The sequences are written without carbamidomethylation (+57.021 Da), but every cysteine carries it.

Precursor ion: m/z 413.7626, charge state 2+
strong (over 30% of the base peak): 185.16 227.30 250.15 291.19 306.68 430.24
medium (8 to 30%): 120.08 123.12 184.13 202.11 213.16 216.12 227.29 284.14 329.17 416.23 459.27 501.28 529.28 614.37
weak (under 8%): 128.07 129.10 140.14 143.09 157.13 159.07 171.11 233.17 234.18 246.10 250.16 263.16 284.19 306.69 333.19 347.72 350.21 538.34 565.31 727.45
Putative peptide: VILAPWK
Conf.: confident, 99%
Lower-ranked matches: -
Molecular formula: C42H67N9O8
Theoretical neutral mass: 825.5113 Da
Precursor mass error: -0.7 ppm
Backbone bonds with an ion: 5 of 6
Order not shown by the fragments: W6-K7
Fragment annotation: 129.10 = y_1-H2O; 185.16 = a_2; 213.16 = b_2; 333.19 = y_2; 430.24 = y_3; 501.28 = y_4; 614.37 = y_5; 727.45 = y_6

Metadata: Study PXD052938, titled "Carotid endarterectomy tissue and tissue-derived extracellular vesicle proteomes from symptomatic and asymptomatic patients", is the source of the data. Organism of origin: Homo sapiens. Digested with trypsin. Fragmentation by HCD; spectra measured on Orbitrap Exploris 480.